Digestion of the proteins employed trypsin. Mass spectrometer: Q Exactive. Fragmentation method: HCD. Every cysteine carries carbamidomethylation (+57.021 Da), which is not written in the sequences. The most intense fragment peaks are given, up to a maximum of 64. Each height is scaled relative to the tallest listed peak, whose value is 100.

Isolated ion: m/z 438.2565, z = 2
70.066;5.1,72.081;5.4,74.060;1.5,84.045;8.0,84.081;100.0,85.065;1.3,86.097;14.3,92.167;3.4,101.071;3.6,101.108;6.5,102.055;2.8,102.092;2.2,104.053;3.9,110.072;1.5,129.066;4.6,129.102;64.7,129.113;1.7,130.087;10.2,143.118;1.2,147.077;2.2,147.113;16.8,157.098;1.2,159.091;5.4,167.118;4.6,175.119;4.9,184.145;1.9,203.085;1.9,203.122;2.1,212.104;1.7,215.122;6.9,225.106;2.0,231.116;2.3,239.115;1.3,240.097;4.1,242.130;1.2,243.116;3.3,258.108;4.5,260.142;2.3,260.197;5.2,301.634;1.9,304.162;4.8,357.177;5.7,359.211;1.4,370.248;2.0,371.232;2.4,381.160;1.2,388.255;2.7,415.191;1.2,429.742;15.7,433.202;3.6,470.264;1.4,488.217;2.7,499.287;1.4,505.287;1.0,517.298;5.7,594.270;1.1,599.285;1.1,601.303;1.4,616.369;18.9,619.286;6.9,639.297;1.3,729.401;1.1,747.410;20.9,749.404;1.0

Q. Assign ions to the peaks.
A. 147.113 = y1+ | 260.197 = y2+ | 388.255 = y3+ | 517.298 = y4+ | 616.369 = y5+ | 747.410 = y6+ | 260.142 = b2+ | 359.211 = b3+ | 729.401 = b6+ | 129.102 = y1-H2O+ | 130.087 = y1-NH3+ | 370.248 = y3-H2O+ | 371.232 = y3-NH3+ | 499.287 = y4-H2O+ | 242.130 = b2-H2O+ | 243.116 = b2-NH3+ | 599.285 = b5-NH3+ | 101.108 = a1+ | 429.742 = prec-NH3++ | 357.177 = internal-VEQ | 470.264 = internal-VEQL | 488.217 = internal-MVEQ | 72.081 = imm. V | 84.045 = imm. E-H2O | 84.081 = imm. K-NH3 | 86.097 = imm. L/I | 101.071 = imm. Q | 102.055 = imm. E | 104.053 = imm. M

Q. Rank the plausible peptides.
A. KMVEQLK
ID confidence: near certain, 99%
Not ruled out: none close

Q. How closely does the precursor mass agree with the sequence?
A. The theoretical value, m/z 438.2546, yields a relative error of +4.4 ppm.

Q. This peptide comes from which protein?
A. Guanine nucleotide-binding protein G(I)/G(S)/G(O) subunit gamma-3 (Gng3, P63216), residues 18 to 24.

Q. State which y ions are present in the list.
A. y1, y2, y3, y4, y5 and y6.

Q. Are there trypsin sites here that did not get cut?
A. Total missed: 1 (after K1).